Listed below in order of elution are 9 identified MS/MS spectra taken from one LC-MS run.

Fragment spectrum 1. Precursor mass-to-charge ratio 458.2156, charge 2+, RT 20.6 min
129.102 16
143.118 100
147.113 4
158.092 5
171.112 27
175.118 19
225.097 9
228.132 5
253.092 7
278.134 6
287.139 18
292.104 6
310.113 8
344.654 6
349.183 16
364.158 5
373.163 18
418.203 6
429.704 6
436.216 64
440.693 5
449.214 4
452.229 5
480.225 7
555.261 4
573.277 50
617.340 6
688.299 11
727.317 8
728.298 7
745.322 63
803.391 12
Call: GLGDHSSSR
Confidence: confident, 99%
Assignments:
ion	m/z
a2	143.118
y4	436.216
y7	745.322
y5	573.277
b2	171.112
y1	175.118
y7^2	373.163
y5^2	287.139
y3	349.183
y6	688.299
internal HS	225.097
y7-18	727.317
internal GDH	310.113
b5	480.225
y7-17	728.298
internal DH	253.092
y4-18	418.203
y5-18^2	278.134
y8^2	429.704
y6^2	344.654
y1-17	158.092
b3	228.132
y7-18^2	364.158
y5-18	555.261
p-18^2	449.214

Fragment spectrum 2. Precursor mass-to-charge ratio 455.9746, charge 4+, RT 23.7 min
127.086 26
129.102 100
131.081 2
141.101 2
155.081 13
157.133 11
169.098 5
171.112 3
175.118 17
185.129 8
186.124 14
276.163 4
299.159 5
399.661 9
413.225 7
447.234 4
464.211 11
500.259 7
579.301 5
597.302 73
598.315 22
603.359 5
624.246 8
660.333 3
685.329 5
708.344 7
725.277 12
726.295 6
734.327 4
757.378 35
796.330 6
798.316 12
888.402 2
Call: GKPTSHM[+15.9949]NNLQPSHTR
Confidence: probable, 90%
Assignments:
ion	m/z
y5	597.302
y1	175.118
b2	186.124
y4	500.259
y3	413.225
y6-17	708.344
b2-17	169.098
y5-18	579.301
y5^2	299.159
y2	276.163

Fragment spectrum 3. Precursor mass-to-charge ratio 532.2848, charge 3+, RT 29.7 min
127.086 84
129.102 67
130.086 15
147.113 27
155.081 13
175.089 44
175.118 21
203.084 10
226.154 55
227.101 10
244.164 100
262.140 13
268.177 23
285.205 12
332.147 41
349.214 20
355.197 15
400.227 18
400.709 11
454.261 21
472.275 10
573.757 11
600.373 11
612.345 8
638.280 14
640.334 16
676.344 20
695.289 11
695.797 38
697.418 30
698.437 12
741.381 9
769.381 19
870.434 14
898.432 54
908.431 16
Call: KRPEEEEPKVEPK
Confidence: confident, 99%
Assignments:
ion	m/z
y2	244.164
y1-18	129.102
y2-18	226.154
b7	898.432
y6	697.418
y1	147.113
b2-17	268.177
y4-18	454.261
b11^2	676.344
y6^2	349.214
b6	769.381
b5	640.334
y1-17	130.086
y3-18	355.197
b2	285.205
y5	600.373
y4	472.275
internal PE	227.101
a6	741.381
a5	612.345

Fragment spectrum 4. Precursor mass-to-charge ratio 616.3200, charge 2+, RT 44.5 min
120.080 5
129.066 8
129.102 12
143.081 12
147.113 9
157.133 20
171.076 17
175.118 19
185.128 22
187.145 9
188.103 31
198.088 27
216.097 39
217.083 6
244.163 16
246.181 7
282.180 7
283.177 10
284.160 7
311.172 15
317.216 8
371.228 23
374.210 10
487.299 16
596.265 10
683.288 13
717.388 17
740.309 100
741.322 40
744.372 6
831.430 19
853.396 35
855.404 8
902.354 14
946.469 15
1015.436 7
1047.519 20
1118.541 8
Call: LATDNTELQAR
Confidence: probable, 90%
Assignments:
ion	m/z
b2	185.128
a2	157.133
y9	1047.519
y7	831.430
y1	175.118
y6	717.388
y4	487.299
y8	946.469
y3	374.210
y10	1118.541

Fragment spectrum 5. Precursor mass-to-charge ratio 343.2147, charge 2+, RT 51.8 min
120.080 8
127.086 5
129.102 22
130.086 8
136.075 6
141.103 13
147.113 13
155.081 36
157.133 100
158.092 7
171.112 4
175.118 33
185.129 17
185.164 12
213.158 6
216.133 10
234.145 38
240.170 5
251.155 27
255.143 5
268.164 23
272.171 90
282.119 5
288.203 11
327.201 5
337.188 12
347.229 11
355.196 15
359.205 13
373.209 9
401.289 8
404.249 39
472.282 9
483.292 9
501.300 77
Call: ALPGLSK
Confidence: probable, 95%
Assignments:
ion	m/z
a2	157.133
y5	501.300
y4	404.249
y2	234.145
internal PG	155.081
y5^2	251.155
internal LPG	268.164
y1-18	129.102
b2	185.129
internal PGLS	355.196
y1	147.113
y3	347.229
y2-18	216.133
y5-18	483.292
y1-17	130.086
internal PG-28	127.086
internal GL	171.112

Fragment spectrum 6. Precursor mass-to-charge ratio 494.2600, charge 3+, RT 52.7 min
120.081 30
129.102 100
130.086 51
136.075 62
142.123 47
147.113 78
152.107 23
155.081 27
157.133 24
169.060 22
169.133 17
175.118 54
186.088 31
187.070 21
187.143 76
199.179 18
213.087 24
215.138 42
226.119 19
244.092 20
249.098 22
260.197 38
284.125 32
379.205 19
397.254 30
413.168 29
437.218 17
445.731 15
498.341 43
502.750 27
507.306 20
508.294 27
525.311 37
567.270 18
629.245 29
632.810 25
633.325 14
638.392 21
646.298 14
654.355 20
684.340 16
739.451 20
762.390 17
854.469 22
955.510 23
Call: IPGEETDTIQHIK
Confidence: confident, 99%
Assignments:
ion	m/z
y1-18	129.102
y1	147.113
y1-17	130.086
y2	260.197
y4	525.311
internal PGE	284.125
y3	397.254
internal PGEE	413.168
y4-17	508.294
y8	955.510
y7	854.469
y5	638.392
y6	739.451
b4-18	379.205
y12^2	684.340

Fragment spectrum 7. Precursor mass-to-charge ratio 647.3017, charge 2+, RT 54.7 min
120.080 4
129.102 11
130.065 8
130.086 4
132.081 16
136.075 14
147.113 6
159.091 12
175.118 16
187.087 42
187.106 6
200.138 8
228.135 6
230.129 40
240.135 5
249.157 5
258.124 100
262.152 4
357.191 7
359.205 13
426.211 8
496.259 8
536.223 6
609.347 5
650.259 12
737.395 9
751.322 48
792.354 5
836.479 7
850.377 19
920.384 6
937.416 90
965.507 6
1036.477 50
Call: AWVSVTNNC[+57.0215]SR
Confidence: confident, 99%
Assignments:
ion	m/z
b2	258.124
y8	937.416
y9	1036.477
y6	751.322
a2	230.129
y7	850.377
y1	175.118
y5	650.259
imm. W	159.091
b4-18	426.211
b3	357.191
internal VS	187.106
y8-17	920.384
y4	536.223
y2	262.152

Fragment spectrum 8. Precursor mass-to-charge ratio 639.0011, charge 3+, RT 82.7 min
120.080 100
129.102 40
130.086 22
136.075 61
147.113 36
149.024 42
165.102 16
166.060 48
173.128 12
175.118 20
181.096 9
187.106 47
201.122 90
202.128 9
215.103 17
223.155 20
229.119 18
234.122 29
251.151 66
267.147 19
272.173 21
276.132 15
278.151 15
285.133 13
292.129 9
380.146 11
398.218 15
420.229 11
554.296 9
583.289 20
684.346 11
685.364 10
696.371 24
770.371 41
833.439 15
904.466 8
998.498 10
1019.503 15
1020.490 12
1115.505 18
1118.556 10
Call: IHFQTGLVDAHLYC[+57.0215]LK
Confidence: confident, 99%
Assignments:
ion	m/z
imm. F	120.080
b2	251.151
imm. Y	136.075
internal VD-28	187.106
y1-18	129.102
y1	147.113
y5	696.371
y1-17	130.086
y4	583.289
a2	223.155
internal VD	215.103
b3	398.218
y8	1019.503
y6	833.439
internal FQ	276.132
internal HF	285.133
b6	684.346
y3	420.229
y9	1118.556
y7	904.466

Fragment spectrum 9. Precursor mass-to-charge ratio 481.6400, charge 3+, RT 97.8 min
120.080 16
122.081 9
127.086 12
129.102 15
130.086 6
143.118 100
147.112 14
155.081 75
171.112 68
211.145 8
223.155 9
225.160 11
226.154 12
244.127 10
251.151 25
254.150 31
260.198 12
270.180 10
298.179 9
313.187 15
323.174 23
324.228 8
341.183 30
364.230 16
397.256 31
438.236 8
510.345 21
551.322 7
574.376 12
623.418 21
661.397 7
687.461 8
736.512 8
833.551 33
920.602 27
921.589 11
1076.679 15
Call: GIVPGVSPLLLHIK
Confidence: confident, 99%
Assignments:
ion	m/z
a2	143.118
internal PG	155.081
b2	171.112
y7	833.551
y3	397.256
internal VPG	254.150
internal PGVS	341.183
y8	920.602
internal LH	251.151
y5	623.418
y4	510.345
internal LLH	364.230
y10	1076.679
y1-18	129.102
y1	147.112
internal PG-28	127.086
y2	260.198
b3	270.180
internal GVS	244.127
internal LH-28	223.155
internal PL	211.145
internal PGVSP	438.236
internal PLL	324.228
y6	736.512
y1-17	130.086

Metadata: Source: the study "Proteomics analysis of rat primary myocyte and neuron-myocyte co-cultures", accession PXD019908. The sample is from Rattus norvegicus. Digestion protease: trypsin. The instrument in this experiment was Q Exactive.